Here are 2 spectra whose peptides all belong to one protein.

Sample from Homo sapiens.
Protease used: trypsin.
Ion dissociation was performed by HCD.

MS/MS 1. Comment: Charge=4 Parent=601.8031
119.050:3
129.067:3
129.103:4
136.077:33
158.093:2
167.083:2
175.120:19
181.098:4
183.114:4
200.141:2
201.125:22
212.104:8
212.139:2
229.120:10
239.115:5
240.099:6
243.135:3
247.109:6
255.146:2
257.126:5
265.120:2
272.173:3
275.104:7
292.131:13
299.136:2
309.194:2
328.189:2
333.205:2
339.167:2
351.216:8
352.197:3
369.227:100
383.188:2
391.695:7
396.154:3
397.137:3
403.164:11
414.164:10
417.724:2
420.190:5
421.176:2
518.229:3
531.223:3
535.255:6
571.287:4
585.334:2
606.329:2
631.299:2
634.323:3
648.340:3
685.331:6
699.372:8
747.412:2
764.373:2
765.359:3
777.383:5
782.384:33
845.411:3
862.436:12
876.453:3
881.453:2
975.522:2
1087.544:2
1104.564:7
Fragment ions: 175.120 = y(1) +R; 272.173 = y(2) +P; 369.227 = y(3) +P; 571.287 = y(5) +SD; 685.331 = y(6) +N; 782.384 = y(7) +P; 391.695 = y(7)++; 881.453 = y(8) +V; 229.120 = b(2) +DL; 328.189 = b(3) +V; 585.334 = b(5) +KE; 699.372 = b(6) +N; 862.436 = b(7) +Y; 975.522 = b(8) +L; 1104.564 = b(9) +E; 634.323 = b(10)++ +Y; 158.093 = y(1)-NH3; 255.146 = y(2)-NH3; 351.216 = y(3)-H2O; 352.197 = y(3)-NH3; 764.373 = y(7)-H2O; 765.359 = y(7)-NH3; 845.411 = b(7)-NH3; 1087.544 = b(9)-NH3; 201.125 = a(2); 212.104 = internal PN; 243.135 = internal LE; 257.126 = internal QQ; 292.131 = internal YQ; 299.136 = internal PNS; 403.164 = internal EYQ-H2O; 414.164 = internal PNSD; 420.190 = internal YQQ; 421.176 = internal EYQ; 535.255 = internal KENY; 136.077 = Y immonium
What it could be:
1. DLVKENYLEYQQVPNSDPPR: near certain, 99%

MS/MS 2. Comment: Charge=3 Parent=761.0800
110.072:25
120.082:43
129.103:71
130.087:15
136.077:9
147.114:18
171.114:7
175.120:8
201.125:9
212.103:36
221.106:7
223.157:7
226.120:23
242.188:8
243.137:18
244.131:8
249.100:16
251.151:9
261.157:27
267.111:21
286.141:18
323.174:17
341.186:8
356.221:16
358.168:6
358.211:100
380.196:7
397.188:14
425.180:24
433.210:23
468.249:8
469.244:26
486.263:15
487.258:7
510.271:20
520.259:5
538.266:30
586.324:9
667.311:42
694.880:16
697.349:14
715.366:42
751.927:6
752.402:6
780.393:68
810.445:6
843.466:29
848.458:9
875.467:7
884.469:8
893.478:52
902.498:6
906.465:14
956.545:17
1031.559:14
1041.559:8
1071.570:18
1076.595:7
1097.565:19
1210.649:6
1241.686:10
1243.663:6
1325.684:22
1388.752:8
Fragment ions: 147.114 = y(1) +K; 261.157 = y(2) +N; 358.211 = y(3) +P; 487.258 = y(4) +E; 244.131 = y(4)++; 586.324 = y(5) +V; 715.366 = y(6) +E; 843.466 = y(7) +K; 956.545 = y(8) +L; 1071.570 = y(9) +D; 1241.686 = y(11) +GL; 1388.752 = y(12) +F; 694.880 = y(12)++; 425.180 = b(4); 538.266 = b(5) +L; 667.311 = b(6) +E; 780.393 = b(7) +L; 893.478 = b(8) +I; 1097.565 = b(10) +FG; 1210.649 = b(11) +L; 1325.684 = b(12) +D; 848.458 = b(15)++ +LKE; 129.103 = y(1)-H2O; 130.087 = y(1)-NH3; 341.186 = y(3)-NH3; 469.244 = y(4)-H2O; 697.349 = y(6)-H2O; 520.259 = b(5)-H2O; 875.467 = b(8)-H2O; 397.188 = a(4); 510.271 = a(5); 752.402 = a(7); 171.114 = internal GL; 212.103 = internal PN; 223.157 = internal HL-CO; 242.188 = internal LK; 243.137 = internal LE; 249.100 = internal EH-H2O; 251.151 = internal HL; 267.111 = internal EH; 286.141 = internal GLD; 356.221 = internal LEL; 380.196 = internal EHL; 433.210 = internal FGLD; 110.072 = H immonium; 120.082 = F immonium
What it could be:
1. ASEHLELIFGLDLKEVEPNK: near certain, 99%

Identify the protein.
Melanoma-associated antigen B10 (MAGEB10, Q96LZ2).

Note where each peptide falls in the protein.
ASEHLELIFGLDLKEVEPNK (156-175), DLVKENYLEYQQVPNSDPPR (251-270).

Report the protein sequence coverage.
Out of 347 residues, 40; that is 12%.